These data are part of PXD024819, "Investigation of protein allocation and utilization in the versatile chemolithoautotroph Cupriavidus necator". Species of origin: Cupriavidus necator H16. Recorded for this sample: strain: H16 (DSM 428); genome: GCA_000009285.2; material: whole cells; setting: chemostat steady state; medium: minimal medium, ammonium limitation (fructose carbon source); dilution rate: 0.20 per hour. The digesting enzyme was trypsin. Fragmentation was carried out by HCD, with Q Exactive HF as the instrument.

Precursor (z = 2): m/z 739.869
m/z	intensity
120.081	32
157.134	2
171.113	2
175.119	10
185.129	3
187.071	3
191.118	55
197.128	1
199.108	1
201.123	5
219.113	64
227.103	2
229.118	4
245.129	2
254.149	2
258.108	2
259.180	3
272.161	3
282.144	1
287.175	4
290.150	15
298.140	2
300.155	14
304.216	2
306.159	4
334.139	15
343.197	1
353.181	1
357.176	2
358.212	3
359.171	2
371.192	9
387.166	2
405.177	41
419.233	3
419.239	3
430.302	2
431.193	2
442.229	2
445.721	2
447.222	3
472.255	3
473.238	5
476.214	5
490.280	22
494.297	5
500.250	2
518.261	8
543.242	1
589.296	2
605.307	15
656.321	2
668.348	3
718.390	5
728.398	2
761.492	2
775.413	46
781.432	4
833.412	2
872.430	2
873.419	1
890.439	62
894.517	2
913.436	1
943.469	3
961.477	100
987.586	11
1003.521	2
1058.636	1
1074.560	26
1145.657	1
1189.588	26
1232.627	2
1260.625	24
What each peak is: y9 = 961.477, b2 = 219.113, y8 = 890.439, a2 = 191.118, y7 = 775.413, b4 = 405.177, Imm-F = 120.081, y11 = 1189.588, y10 = 1074.560, y12 = 1260.625, y4 = 490.280, b3 = 290.150, y5 = 605.307, int(FAD) = 334.139, int(ADI) = 300.155, y1 = 175.119, int(ADIA) = 371.192, b5 = 518.261, y6 = 718.390, int(DI-CO) = 201.123, y2 = 306.159, int(DI) = 229.118, int(IA) = 185.129, int(FADI) = 447.222, y9-H2O = 943.469, y3 = 419.239, int(AD) = 187.071, b6 = 589.296, b4-H2O = 387.166, int(DALM) = 431.193, int(IA-CO) = 157.134, int(IADG) = 357.176, int(GI) = 171.113, b5-H2O = 500.250, y8-H2O = 872.430, y8(2+) = 445.721, y8-NH3 = 873.419
Match: AFADIADGIDALMR (confidence 0.99)
Backbone bonds with an ion: 12 of 13; Observed mass: 1477.723 Da
Probable co-eluting peptide: FRESIAEGLASAPEAFIGLLK/3 at m/z 740.41, with y4 = 430.302, y7 = 761.492, b7 = 833.412, y9 = 987.586, b9 = 1003.521, y11 = 1145.657, b12 = 1232.627